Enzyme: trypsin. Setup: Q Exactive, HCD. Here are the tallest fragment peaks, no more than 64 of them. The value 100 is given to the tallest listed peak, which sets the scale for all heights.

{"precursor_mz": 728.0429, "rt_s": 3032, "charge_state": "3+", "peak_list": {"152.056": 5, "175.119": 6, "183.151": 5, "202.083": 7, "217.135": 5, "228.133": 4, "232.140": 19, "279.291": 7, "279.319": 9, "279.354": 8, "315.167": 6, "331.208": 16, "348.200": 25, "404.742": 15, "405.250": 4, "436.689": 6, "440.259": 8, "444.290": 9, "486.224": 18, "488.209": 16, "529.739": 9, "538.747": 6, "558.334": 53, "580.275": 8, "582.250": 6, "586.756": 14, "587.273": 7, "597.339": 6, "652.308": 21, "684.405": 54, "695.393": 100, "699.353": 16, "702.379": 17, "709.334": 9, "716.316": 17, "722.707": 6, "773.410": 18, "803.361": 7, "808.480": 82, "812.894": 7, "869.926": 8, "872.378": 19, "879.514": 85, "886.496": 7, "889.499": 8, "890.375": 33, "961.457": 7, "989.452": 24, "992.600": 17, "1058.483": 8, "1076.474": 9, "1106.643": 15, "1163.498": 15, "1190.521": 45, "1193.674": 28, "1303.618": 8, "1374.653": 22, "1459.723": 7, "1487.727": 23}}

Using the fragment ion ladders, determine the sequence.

The precursor appears at m/z 728.0429 with charge 3+; its neutral mass is 2181.107 Da.

y ladder, starting at 19.018 for water plus a proton, read from the C-terminus:
y1 175.119: +156.101 = R
y2 232.140: +57.021 = G
y3 331.208: +99.068 = V
y4 444.290: +113.082 = L/I
y5 558.334: +114.044 = N
y6 695.393: +137.059 = H
y7 808.480: +113.087 = L/I
y8 879.514: +71.034 = A
y9 992.600: +113.086 = L/I
y10 1106.643: +114.043 = N
y11 1193.674: +87.031 = S
The whole peptide (MH+) lies 988.44 above the last y ion, matching unidentified residues

The b series is read from the N-terminus and starts from a proton (1.007):
b(n) 488.209: +487.202 = unidentified residues
b(n) 587.273: +99.064 = V
b(n) 716.316: +129.043 = E
b(n) 803.361: +87.045 = S
b(n) 890.375: +87.014 = S
b(n) 989.452: +99.077 = V
b(n) 1076.474: +87.022 = S
b(n) 1190.521: +114.047 = N
b(n) 1303.618: +113.097 = L/I
b(n) 1374.653: +71.035 = A
b(n) 1487.727: +113.074 = L/I

Putting the steps together: (487.202 Da)VESSVSNLALHNLVGR. This is not a full sequence. Leu and Ile weigh the same, so both are written L.

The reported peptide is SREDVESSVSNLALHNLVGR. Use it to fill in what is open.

- SRED: calculated 487.203, observed 487.202
The peptide's calculated mass is 2181.114 Da.

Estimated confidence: 99%
Fragment ions:
695.393 y6
879.514 y8
808.480 y7
558.334 y5
1190.521 b11
890.375 b8
1193.674 y11
348.200 y6 2+
989.452 b9
1487.727 b14
1374.653 b13
652.308 b12 2+
232.140 y2
872.378 b8-H2O
486.224 b9-H2O 2+
992.600 y9
716.316 b6
331.208 y3
488.209 b4
1106.643 y10
404.742 y7 2+
586.756 b11-H2O 2+
444.290 y4
529.739 b10-H2O 2+
1076.474 b10
1058.483 b10-H2O
869.926 b16 2+
1303.618 b12
440.259 y8 2+
803.361 b7
961.457 a9
202.083 int SN
812.894 b15 2+
587.273 b5
597.339 y11 2+
538.747 b10 2+
315.167 int SNL
175.119 y1
436.689 b8-H2O 2+
228.133 int NL